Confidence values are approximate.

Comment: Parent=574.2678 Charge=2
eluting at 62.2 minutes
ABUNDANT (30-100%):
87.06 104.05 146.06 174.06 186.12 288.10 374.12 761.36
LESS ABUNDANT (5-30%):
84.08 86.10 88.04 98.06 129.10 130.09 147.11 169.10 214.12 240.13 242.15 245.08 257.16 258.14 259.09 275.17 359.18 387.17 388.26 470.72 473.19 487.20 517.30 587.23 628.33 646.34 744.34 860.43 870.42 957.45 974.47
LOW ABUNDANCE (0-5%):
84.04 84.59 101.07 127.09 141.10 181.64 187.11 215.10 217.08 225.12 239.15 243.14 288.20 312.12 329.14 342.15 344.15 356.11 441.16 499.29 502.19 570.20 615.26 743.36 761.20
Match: (+42.01)-MNVDEEIQK
How sure: 0.99
Mods: acetylation on the N-terminus | Chemical formula: C47H78N12O19S | Monoisotopic mass: 1146.5227 Da | Bond coverage: 8 of 8 | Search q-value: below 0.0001 | Observed mass: 1146.521 Da
Fragment annotation: 84.04: E-H2O immonium, 84.08: K-NH3 immonium, 86.10: L/I immonium, 87.06: N immonium, 88.04: D immonium, 101.07: Q immonium, 104.05: M immonium, 129.10: y1-H2O+, 130.09: y1-NH3+, 146.06: a1+, 147.11: y1+, 174.06: b1+, 186.12: internal NV-CO, 187.11: internal VD-CO, 214.12: internal NV, 215.10: internal VD, 217.08: internal DE-CO, 225.12: internal EI-H2O, 242.15: internal IQ, 243.14: internal EI, 245.08: internal DE, 257.16: y2-H2O+, 258.14: y2-NH3+, 259.09: internal EE, 275.17: y2+, 288.10: b2+, 329.14: internal NVD, 356.11: internal DEE-H2O, 359.18: a3+, 374.12: internal DEE, 387.17: b3+, 388.26: y3+, 473.19: internal VDEE, 487.20: internal DEEI, 499.29: y4-H2O+, 502.19: b4+, 517.30: y4+, 628.33: y5-H2O+, 646.34: y5+, 743.36: y6-H2O+, 744.34: y6-NH3+, 761.36: y6+, 860.43: y7+, 957.45: y8-NH3+, 974.47: y8+

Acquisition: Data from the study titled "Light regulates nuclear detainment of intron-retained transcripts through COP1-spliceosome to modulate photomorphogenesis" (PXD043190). The sample was prepared from Arabidopsis thaliana. Recorded for this sample: genotype: DCS1 overexpression (YFP tag); treatment: immunoprecipitation bait DCS1 (YFP tag). The protease here was trypsin. MS/MS on Orbitrap Fusion, fragmentation by HCD.